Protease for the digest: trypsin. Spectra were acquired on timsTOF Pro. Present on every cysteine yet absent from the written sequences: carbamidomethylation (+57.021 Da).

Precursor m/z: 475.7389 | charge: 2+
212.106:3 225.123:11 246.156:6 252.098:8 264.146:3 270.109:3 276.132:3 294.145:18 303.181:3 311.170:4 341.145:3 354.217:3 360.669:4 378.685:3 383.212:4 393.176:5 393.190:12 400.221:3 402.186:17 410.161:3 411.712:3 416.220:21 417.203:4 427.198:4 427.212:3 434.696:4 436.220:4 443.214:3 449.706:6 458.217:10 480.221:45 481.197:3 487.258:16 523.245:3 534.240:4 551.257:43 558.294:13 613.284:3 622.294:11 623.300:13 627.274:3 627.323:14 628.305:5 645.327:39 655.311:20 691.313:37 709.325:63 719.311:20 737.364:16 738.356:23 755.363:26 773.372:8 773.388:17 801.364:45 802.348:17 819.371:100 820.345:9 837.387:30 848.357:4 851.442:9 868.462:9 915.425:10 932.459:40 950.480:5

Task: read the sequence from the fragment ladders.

Precursor neutral mass is 949.463 Da (m/z 475.7389, charge state 2+).

Start at 19.018 (water plus a proton) and follow the y series from the C-terminus:
y2 246.156: +227.138 = perhaps A + R, or L/I + N, or Q + V (order unknown)
y3 393.190: +147.034 = M(+15.99)
y4 480.221: +87.031 = S
y5 551.257: +71.036 = A
y6 622.294: +71.037 = A
y7 709.325: +87.031 = S
y8 837.387: +128.062 = Q
From the final y ion to the whole peptide (MH+): 113.08 = L/I

b ions in order from the N-terminus, measured from a proton (1.007):
b? 400.221: +399.214 = residues left unassigned
b? 558.294: +158.073 = perhaps A + S, or G + T (order unknown)
The gap from the last b ion to the whole peptide (MH+, less water) is 374.17, which corresponds to residues left unassigned

Putting the steps together: LQSAASM[+15.9949][227.138]. This is not a full sequence. Any L could be I.

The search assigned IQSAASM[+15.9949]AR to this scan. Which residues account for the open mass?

227.138 = AR (calculated 227.138)
Whole peptide: calculated 949.465 Da, measured 949.463.

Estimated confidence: 0.99
Matched peaks:
- 225.123: b2-NH3
- 246.156: y2
- 276.132: y5 2+
- 311.170: b3-H2O
- 393.190: y3
- 400.221: b4
- 416.220: y4-CH4SO
- 480.221: y4
- 487.258: y5-CH4SO
- 534.240: y5-NH3
- 551.257: y5
- 558.294: b6
- 622.294: y6
- 645.327: y7-CH4SO
- 691.313: y7-H2O
- 709.325: y7
- 773.388: y8-CH4SO
- 819.371: y8-H2O
- 837.387: y8